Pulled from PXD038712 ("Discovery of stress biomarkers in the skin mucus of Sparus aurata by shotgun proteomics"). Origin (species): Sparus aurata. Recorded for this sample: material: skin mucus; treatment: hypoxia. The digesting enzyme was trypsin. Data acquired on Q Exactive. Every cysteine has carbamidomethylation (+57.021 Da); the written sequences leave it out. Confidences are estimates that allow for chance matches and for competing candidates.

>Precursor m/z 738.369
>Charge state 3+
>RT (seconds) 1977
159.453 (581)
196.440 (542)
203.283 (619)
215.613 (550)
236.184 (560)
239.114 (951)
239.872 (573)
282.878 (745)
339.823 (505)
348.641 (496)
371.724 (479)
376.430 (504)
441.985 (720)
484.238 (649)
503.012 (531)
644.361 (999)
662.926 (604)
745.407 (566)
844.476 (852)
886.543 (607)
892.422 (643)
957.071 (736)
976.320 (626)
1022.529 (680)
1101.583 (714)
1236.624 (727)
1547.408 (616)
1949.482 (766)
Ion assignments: y6 at 644.361, y7 at 745.407, y8 at 844.476, y11 at 1101.583, b5-NH3 at 484.238
Peptide: VSGKEPEQQEDAAVTPVVSDK
Posterior probability: 60%
Other contenders: none of these, 40%